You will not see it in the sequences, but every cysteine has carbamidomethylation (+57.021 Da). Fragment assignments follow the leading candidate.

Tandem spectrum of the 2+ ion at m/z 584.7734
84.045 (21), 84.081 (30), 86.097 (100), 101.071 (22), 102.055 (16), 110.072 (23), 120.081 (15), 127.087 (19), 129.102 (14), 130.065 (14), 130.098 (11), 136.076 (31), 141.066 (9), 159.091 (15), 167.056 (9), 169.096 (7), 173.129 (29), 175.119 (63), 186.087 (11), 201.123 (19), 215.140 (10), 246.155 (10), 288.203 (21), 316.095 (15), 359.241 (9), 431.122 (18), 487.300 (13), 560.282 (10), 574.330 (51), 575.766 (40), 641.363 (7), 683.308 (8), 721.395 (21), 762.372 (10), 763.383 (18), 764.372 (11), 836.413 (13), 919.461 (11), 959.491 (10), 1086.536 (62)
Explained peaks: y1+ at 175.12, y2+ at 288.20, y3+ at 359.24, y4+ at 487.30, y5+ at 574.33, y6+ at 721.40, b2+ at 186.09, y8-CH4SO+ at 919.46, b3-NH3+ at 316.10, b4-NH3+ at 431.12, a1+ at 101.07, p-H2O++ at 575.77, Q-NH3 immonium at 84.05, L/I immonium at 86.10, F immonium at 120.08
Putative peptide: QGM[Oxidation]DFSQALR
Probability: 99%
Mods: oxidation on M3
Molecular formula: C48H77N15O17S
Precursor error: -1.7 ppm
Matched intensity: 51%
Backbone bonds with an ion: 7 of 9
Neutral mass: 1167.532 Da

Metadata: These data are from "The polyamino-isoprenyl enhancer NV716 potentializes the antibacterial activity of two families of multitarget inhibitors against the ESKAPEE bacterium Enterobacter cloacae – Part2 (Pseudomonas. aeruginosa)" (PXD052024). The sample comes from Pseudomonas aeruginosa BWHPSA046. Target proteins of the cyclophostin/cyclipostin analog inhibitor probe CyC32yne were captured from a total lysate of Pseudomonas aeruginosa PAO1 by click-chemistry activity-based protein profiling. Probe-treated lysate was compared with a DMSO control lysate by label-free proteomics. Conditions of this sample: strain: PAO1; material: total cell lysate; extract: streptavidin enrichment of desthiobiotin-clicked proteins. Protease: trypsin. MS instrument: Q Exactive Plus. Fragment peaks have been charge-reduced to 1+ wherever their charge could be determined.